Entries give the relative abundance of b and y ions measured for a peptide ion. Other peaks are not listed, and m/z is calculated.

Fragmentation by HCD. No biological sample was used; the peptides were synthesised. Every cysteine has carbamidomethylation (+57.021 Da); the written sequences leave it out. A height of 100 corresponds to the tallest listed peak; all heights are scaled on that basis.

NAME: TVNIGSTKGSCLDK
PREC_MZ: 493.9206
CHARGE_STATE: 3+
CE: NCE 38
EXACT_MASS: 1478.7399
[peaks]
147.113 63.0 y1
201.123 49.0 b2
262.140 39.0 y2
315.166 22.0 b3
375.224 7.0 y3
404.205 6.0 y7(2+)
454.729 14.0 y8(2+)
498.245 7.0 y9(2+)
526.756 52.0 y10(2+)
535.254 14.0 y4
583.298 20.0 y11(2+)
622.286 20.0 y5
640.319 14.0 y12(2+)
679.308 100.0 y6
807.403 31.0 y7
908.451 20.0 y8
995.483 13.0 y9
1052.504 77.0 y10
//

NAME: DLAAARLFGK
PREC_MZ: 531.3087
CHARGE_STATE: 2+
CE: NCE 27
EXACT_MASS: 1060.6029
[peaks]
147.113 15.0 y1
204.134 29.0 y2
229.118 80.0 b2
300.155 36.0 b3
346.216 1.0 y6(2+)
351.203 10.0 y3
371.193 11.0 b4
381.735 13.0 y7(2+)
417.253 82.0 y8(2+)
442.230 2.0 b5
464.287 4.0 y4
473.795 50.0 y9(2+)
598.331 6.0 b6
620.388 10.0 y5
691.425 35.0 y6
711.415 10.0 b7
762.462 68.0 y7
833.499 100.0 y8
858.483 26.0 b8
915.505 17.0 b9
//

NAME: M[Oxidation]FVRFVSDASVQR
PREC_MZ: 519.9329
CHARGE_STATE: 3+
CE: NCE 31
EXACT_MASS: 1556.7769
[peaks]
175.119 34.0 y1
201.627 3.0 y3(2+)
245.143 3.0 y4(2+)
275.644 18.0 b4(2+)
280.661 3.0 y5(2+)
295.111 12.0 b2
303.178 36.0 y2
349.178 22.0 b5(2+)
394.180 8.0 b3
398.712 5.0 b6(2+)
402.246 37.0 y3
442.228 6.0 b7(2+)
489.278 91.0 y4
499.742 11.0 b8(2+)
550.281 21.0 b4
560.315 87.0 y5
582.810 27.0 y10(2+)
632.344 83.0 y11(2+)
675.342 51.0 y6
697.349 42.0 b5
705.878 42.0 y12(2+)
762.374 100.0 y7
796.417 16.0 b6
861.442 8.0 y8
998.476 10.0 b8
1008.511 3.0 y9
1069.514 2.0 b9
//